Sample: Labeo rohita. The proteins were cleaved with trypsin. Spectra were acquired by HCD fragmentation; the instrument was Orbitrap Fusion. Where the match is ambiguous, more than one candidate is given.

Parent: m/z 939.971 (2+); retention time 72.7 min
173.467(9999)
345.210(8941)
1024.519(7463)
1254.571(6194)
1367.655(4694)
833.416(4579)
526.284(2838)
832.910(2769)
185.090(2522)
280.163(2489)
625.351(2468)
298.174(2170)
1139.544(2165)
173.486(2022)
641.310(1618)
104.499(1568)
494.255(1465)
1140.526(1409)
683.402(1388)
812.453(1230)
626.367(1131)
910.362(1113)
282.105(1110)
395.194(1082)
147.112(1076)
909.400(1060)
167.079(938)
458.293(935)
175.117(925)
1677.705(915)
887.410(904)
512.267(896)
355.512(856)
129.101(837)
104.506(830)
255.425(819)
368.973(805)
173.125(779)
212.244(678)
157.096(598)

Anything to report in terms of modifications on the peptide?
No.

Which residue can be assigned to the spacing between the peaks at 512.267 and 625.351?
gap=113.084; residue=leucine or isoleucine (L/I); residue mass=113.084

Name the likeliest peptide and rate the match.
VDPSLLDDPDEGPALPTK
Confidence: confident

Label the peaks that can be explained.
y1 +K (147.11); y3 +PT (345.21); y4 +L (458.29); y7 +GPA (683.40); y10 +PDE (1024.52); y11 +D (1139.54); y12 +D (1254.57); y13 +L (1367.66); y16^2 +PSL (832.91); b5 (512.27); b6 +L (625.35); y1-H2O (129.10); b5-H2O (494.26); int(PS-CO) (157.10); int(PS-H2O) (167.08); int(PS) (185.09); int(PSL-H2O) (280.16); int(PSL) (298.17); int(PSLLD) (526.28); int(PSLLDD) (641.31); y16^2 13C (833.42)

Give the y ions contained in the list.
y1, y3, y4, y7, y10, y11, y12, y13 and y16.